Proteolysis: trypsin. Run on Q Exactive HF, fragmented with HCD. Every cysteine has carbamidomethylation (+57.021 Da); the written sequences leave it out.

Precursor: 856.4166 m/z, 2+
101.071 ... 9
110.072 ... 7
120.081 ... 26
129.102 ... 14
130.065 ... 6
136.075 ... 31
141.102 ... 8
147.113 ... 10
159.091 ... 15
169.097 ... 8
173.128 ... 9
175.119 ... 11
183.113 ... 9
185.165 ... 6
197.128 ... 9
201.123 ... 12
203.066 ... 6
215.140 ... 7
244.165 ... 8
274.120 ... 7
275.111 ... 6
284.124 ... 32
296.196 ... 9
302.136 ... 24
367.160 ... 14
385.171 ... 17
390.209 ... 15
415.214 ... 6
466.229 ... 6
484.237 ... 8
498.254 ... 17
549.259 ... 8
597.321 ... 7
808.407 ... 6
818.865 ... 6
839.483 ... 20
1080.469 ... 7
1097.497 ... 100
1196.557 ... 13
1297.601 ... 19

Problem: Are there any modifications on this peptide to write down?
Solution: Yes, the peptide is modified: deamidation on N1.

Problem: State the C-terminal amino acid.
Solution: R = arginine.

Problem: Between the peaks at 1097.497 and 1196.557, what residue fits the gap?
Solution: The peaks are 99.060 apart, matching valine (V) with residue mass 99.068.

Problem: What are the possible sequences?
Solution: N[+0.9840]SVITVPAYFNDSQR, near certain

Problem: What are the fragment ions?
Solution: 1097.497 = y9+, 284.124 = b3-H2O+, 136.075 = Imm-Y, 120.081 = Imm-F, 302.136 = b3+, 1297.601 = y11+, 498.254 = b5-H2O+, 390.209 = y3+, 1196.557 = y10+, 201.123 = internal TV, 175.119 = y1+, 197.128 = internal VP, 101.071 = Imm-Q, 173.128 = internal TV-CO, 183.113 = internal TV-H2O, 549.259 = y9++, 169.097 = internal PA, 141.102 = internal PA-CO, 597.321 = b6-H2O+, 215.140 = internal IT, 1080.469 = y9-NH3+, 203.066 = b2+, 415.214 = b4+

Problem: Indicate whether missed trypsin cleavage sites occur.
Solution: Count: 0.

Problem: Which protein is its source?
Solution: Stress-70 protein, mitochondrial (PAL_GLEAN10016815, L5JU93), residues 188 to 202.